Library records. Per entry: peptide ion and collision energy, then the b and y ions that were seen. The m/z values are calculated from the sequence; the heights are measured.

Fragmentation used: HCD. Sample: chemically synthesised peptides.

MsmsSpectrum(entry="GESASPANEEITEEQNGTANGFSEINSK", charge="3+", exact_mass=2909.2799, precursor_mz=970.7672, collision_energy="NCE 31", Mz=np.array([348.188,677.346,881.436,234.145,1224.585,995.479,274.103,461.272,187.071,1066.516,432.173,147.113,590.314,972.391,1338.628,345.140,843.348,1085.475,824.415,1444.607,1240.065,498.243,600.262,1186.522,669.818,1167.564,529.225,1572.666,1315.565,913.414,1724.772,1034.477,1686.709,612.796]), RelativeIntensity=np.array([100,70,64,58,54,52,51,38,34,30,28,22,20,17,16,15,15,13,13,11,10,9,8,8,7,5,3,3,3,2,2,1,1,1]), label=["y3","y6","y8","y2","y12","y9","b3","y4","b2","y10","b5","y1","y5","b10","y13","b4","b9","b11","y7","b14","y23 2+","y9 2+","b7","b12","y13 2+","y11","b6","b15","b13","y17 2+","y16","y19 2+","b16","y12 2+"])

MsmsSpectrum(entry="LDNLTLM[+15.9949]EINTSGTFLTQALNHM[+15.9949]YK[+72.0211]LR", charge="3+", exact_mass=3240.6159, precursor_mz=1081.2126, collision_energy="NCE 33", Mz=np.array([343.161,1092.049,175.119,1462.747,1049.520,1233.641,229.118,1361.699,651.382,1162.604,935.477,984.504,557.293,1575.831,1148.591,798.418,1286.630,1222.610,1213.113,1035.028,456.245,488.319,1722.900,731.877,940.988,288.203,1343.172,861.953,670.377,1880.931,1880.969,817.412,1968.001,1393.696,617.324,946.455,788.419,468.242]), RelativeIntensity=np.array([100,39,38,36,36,34,34,31,28,26,24,20,20,19,18,18,17,17,16,16,16,16,14,12,11,11,10,8,8,8,8,7,7,7,5,5,4,3]), label=["b3","y18 2+","y1","y11","y7","y9","b2","y10","y4","y8","y6","y16 2+","b5","y12","y19 2+","y5","y21 2+","b22 2+","y20 2+","y17 2+","b4","y3","y13","y11 2+","y15 2+","y2","y22 2+","y13 2+","b6","b17","y15","b7","y16","y23 2+","y9 2+","b8","y12 2+","y6 2+"])

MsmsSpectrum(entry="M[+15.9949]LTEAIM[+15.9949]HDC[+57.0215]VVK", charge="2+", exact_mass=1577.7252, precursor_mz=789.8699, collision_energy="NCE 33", Mz=np.array([261.127,147.113,246.181,362.174,562.254,491.217,1074.459]), RelativeIntensity=np.array([100,50,39,30,13,7,5]), label=["b2","y1","y2","b3","b5","b4","b9"])

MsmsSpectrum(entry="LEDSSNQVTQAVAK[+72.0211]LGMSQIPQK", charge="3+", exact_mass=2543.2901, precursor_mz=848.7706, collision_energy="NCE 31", Mz=np.array([372.224,888.461,831.439,147.113,700.399,243.134,1001.545,1272.607,873.395,275.171,601.334,1343.644,485.308,613.367,532.225,774.326,974.443,1272.698,1173.538,646.268,358.161,1543.760,1371.766,1135.570,138.089,1050.560]), RelativeIntensity=np.array([100,53,26,26,24,18,14,11,11,11,10,10,9,7,7,7,5,4,4,3,2,1,1,1,1,1]), label=["y3","y8","y7","y1","y6","b2","y9","b12","b8","y2","y10 2+","b13","y4","y5","b5","b7","b9","y11","b11","b6","b3","b14","y12","b21 2+","y2 2+","y19 2+"])

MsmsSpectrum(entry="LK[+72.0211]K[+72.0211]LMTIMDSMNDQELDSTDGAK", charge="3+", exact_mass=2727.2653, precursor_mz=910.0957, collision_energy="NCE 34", Mz=np.array([147.113,514.324,314.207,275.171,390.198,806.389,578.278,693.305,1292.560,138.089]), RelativeIntensity=np.array([100,47,46,43,39,32,28,25,15,8]), label=["y1","b3","b2","y3","y4","y8","y6","y7","y12","y3 2+"])

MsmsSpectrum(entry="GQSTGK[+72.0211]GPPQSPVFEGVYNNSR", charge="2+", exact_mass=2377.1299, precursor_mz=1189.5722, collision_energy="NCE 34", Mz=np.array([1281.622,809.390,845.913,1368.654,1747.840,653.300,1085.501,1593.766,1690.818,938.433,490.237,175.119,376.194,186.087,262.151,752.369,1496.713,1184.569,882.432,273.119,874.424,797.386,785.379,785.381,1097.522,374.167,688.326,1947.956,641.315,631.305,431.188,1194.575,974.482,1010.490]), RelativeIntensity=np.array([100,62,61,51,44,43,41,35,34,28,20,12,11,11,11,9,8,6,6,6,4,3,3,3,3,3,3,3,2,2,2,2,2,1]), label=["y11","y7","y15 2+","y12","y16","y5","y9","y14","y15","y8","y4","y1","y3","b2","y2","y6","y13","y10","b9","b3","y16 2+","y14 2+","b8","b15 2+","b11","b4","b7","y17","y11 2+","b6","b5","b12","y17 2+","b10"])

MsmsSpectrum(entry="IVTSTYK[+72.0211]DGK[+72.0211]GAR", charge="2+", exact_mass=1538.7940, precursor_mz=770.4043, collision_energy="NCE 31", Mz=np.array([303.178,175.119,213.160,675.342,560.315,314.207,570.288,1327.649,875.458,438.233,1038.521,1139.569,1226.601,519.261,1037.515,683.348,613.804,401.239,502.287,519.764]), RelativeIntensity=np.array([100,78,39,32,21,19,19,18,17,11,11,10,10,6,4,4,4,3,2,1]), label=["y3","y1","b2","y6","y5","b3","y9 2+","y11","y7","y7 2+","y8","y9","y10","b9 2+","b9","b12 2+","y10 2+","b4","b5","y8 2+"])

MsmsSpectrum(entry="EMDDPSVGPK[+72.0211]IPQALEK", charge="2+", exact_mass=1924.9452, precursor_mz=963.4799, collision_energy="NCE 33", Mz=np.array([685.388,1152.662,1095.641,774.297,798.472,460.277,1435.816,1338.763,1251.731,389.239,718.411,831.319,491.144,276.155,147.113,548.324,675.229,576.835,261.090,998.588,1241.572,588.335,1128.488,626.369]), RelativeIntensity=np.array([100,53,18,10,8,8,8,6,5,5,5,4,4,4,4,4,3,3,3,3,2,2,1,1]), label=["y6","y10","y9","b7","y7","y4","y13","y12","y11","y3","y13 2+","b8","b4","y2","y1","y9 2+","b6","y10 2+","b2","y8","b11","y5","b10","y11 2+"])

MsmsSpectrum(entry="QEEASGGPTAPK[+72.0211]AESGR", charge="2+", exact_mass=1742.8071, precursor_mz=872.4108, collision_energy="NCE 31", Mz=np.array([816.421,1085.559,1199.601,387.151,1286.634,258.108,1142.580,319.172,887.458,519.252,1357.671,448.215,175.119,1486.713,232.140,543.283,988.506,545.220,928.401,444.233,719.368,659.263,857.364,571.794,602.242,613.288,785.355,600.304,643.820,1296.607,494.757,756.316,1025.453,1615.756,808.382]), RelativeIntensity=np.array([100,37,33,29,28,23,22,17,17,15,14,10,10,10,9,7,6,4,4,4,3,3,2,2,1,1,1,1,1,1,1,1,1,1,1]), label=["y7","y10","y12","b3","y13","b2","y11","y3","y8","y5","y14","y4","y1","y15","y2","y10 2+","y9","b5","b10","y8 2+","y6","b7","b9","y11 2+","b6","b12 2+","b16 2+","y12 2+","y13 2+","b13","y9 2+","b8","b11","y16","y16 2+"])

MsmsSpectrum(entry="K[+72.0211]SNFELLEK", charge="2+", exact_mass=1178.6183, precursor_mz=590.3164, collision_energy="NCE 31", Mz=np.array([147.113,979.509,276.155,631.366,892.477,288.155,402.198,389.239,502.324,778.435,904.477,678.309,549.267,791.393,339.658,396.200,1033.520]), RelativeIntensity=np.array([100,50,48,48,48,39,38,36,29,24,22,11,11,7,3,2,2]), label=["y1","y8","y2","y5","y7","b2","b3","y3","y4","y6","b7","b5","b4","b6","b5 2+","b6 2+","b8"])

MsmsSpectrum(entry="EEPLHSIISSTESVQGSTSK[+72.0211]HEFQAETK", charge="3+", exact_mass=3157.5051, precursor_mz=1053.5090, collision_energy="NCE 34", Mz=np.array([989.469,1521.718,248.160,919.488,259.092,723.367,852.410,448.240,1649.777,1276.617,147.113,693.320,606.288,761.363,1464.697,1277.119,1120.519,1177.061,1377.664,576.299,806.404,1410.675,1345.649,1189.585,1323.643,377.203,1077.003,1233.603,1033.487,595.296,689.336,918.442,356.145,662.325,495.238]), RelativeIntensity=np.array([100,93,82,66,63,62,49,46,39,38,36,34,34,33,33,33,33,27,26,25,25,24,23,20,20,19,19,17,15,14,13,13,12,12,12]), label=["y8","y13","y2","b8","b2","y6","y7","y4","y14","y10","y1","b6","b5","y13 2+","y12","y23 2+","y20 2+","y21 2+","y11","y5","b7","b13","y24 2+","y9","b12","y3","y19 2+","y22 2+","y18 2+","y9 2+","y11 2+","y16 2+","b3","b12 2+","y8 2+"])

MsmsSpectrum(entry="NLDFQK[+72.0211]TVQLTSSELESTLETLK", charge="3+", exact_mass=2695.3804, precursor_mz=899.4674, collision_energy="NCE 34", Mz=np.array([228.134,791.451,920.494,1033.578,490.287,1336.684,1249.652,361.245,1162.620,818.404,343.161,1437.732,919.452,260.197,147.113,704.419,603.371,1146.579,1018.520,618.288,490.230,1259.663,1550.816]), RelativeIntensity=np.array([100,87,86,65,47,44,39,38,36,35,34,32,31,24,24,24,23,23,19,16,15,13,11]), label=["b2","y7","y8","y9","y4","y12","y11","y3","y10","b6","b3","y13","b7","y2","y1","y6","y5","b9","b8","b5","b4","b10","y14"])

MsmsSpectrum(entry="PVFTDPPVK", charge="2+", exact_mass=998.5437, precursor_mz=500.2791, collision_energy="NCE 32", Mz=np.array([440.287,197.128,147.113,803.430,343.234,902.498,560.271,344.197,656.361,657.324,555.314,445.245,853.445,451.753,402.219]), RelativeIntensity=np.array([100,45,36,33,13,12,12,8,7,5,5,3,2,1,1]), label=["y4","b2","y1","y7","y3","y8","b5","b3","y6","b6","y5","b4","b8","y8 2+","y7 2+"])